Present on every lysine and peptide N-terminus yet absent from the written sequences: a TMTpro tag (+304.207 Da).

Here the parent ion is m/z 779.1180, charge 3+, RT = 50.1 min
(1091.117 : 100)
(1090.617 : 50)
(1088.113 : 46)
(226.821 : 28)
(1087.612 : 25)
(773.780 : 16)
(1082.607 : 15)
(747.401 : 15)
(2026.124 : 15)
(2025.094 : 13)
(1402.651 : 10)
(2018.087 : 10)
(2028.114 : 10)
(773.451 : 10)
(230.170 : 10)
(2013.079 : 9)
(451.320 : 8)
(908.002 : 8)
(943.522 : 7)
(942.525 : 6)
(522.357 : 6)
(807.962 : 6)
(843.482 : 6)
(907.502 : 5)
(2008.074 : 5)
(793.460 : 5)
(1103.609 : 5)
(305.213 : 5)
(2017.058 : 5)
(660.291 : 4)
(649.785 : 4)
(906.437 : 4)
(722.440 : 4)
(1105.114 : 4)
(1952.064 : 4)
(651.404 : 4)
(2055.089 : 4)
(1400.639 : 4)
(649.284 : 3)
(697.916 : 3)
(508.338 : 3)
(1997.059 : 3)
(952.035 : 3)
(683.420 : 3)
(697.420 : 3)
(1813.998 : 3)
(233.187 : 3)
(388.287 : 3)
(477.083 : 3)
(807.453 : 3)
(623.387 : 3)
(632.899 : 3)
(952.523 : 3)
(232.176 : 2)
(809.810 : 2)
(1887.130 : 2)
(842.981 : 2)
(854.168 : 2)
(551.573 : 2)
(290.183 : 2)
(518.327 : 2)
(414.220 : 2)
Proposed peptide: EREKLEGYAEAK
Posterior probability: 90%
Modifications: only the fixed ones
Theoretical neutral mass: 2334.3365 Da
Error: -1.9 ppm
Matched intensity: 17%
Bonds covered: 6 of 11
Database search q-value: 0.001
Observed mass: 2334.332 Da
Residues the ladder does not order: E1-L5, G7-Y8
Peak assignments:
| m/z | ion |
|---|---|
| 451.320 | y1 |
| 522.357 | y2 |
| 651.404 | y3 |
| 722.440 | y4 |
| 942.525 | y6 |
| 632.899 | b5++ |
| 697.420 | b6++ |
| 842.981 | b9++ |
| 1813.998 | b10 |
| 907.502 | b10++ |
| 773.451 | precursor-NH3+++ |
| 305.213 | cleaved tag |
| 697.916 | b6++ M+1 |
| 773.780 | precursor-NH3+++ M+1 |
| 908.002 | b10++ M+1 |
| 943.522 | y6 M+1 |

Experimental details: Proteolytic enzyme: trypsin. The peptides were measured on Orbitrap Fusion Lumos.